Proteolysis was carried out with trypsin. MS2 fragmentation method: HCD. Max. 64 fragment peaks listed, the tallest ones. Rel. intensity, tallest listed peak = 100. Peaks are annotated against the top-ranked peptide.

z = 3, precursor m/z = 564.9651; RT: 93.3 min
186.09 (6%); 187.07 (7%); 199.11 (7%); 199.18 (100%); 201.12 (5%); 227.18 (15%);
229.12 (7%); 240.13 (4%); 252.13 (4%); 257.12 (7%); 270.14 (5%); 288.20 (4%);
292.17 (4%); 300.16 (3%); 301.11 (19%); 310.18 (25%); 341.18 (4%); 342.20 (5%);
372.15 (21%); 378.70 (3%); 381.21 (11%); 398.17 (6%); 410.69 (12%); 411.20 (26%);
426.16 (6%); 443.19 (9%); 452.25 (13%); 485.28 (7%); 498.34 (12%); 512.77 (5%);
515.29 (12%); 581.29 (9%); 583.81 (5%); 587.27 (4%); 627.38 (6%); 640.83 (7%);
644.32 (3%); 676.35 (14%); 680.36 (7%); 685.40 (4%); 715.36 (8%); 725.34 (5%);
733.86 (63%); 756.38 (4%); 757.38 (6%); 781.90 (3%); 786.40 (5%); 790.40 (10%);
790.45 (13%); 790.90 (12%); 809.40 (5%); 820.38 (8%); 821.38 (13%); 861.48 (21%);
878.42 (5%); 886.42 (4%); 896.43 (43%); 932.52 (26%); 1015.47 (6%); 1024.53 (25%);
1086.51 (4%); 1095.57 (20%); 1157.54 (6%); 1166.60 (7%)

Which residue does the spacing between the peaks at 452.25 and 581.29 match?
Observed 129.04, residue mass 129.04, matched to glutamate (E).

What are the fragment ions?
310.18 is y2 +YK, 381.21 is y3 +A, 452.25 is y4 +A, 581.29 is y5 +E, 680.36 is y6 +V, 809.40 is y7 +E, 896.43 is y8 +S, 1024.53 is y9 +K, 512.77 is y9 2+, 1095.57 is y10 +A, 1166.60 is y11 +A, 583.81 is y11 2+, 640.83 is y12 2+ +N, 676.35 is y13 2+ +A, 733.86 is y14 2+ +D, 790.40 is y15 2+ +I, 227.18 is b2 +LI, 342.20 is b3 +D, 292.17 is y2-H2O, 878.42 is y8-H2O, 725.34 is y14-NH3 2+, 199.18 is a2, 186.09 is int AN, 187.07 is int DA, 201.12 is int ID-CO, 229.12 is int ID, 257.12 is int ANA, 300.16 is int IDA, 301.11 is int DAN, 372.15 is int DANA, 790.90 is y15 2+ isotope

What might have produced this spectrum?
LIDANAAKSEVEAAYK
Confidence in the match: 99%
Close rivals: none
Probable co-eluting peptide: TPAAYEPILR (2+, m/z 565.81): 199.11 is b2, 270.14 is b3, 288.20 is y2, 341.18 is b4, 498.34 is y4, 627.38 is y5, 790.45 is y6, 861.48 is y7, 932.52 is y8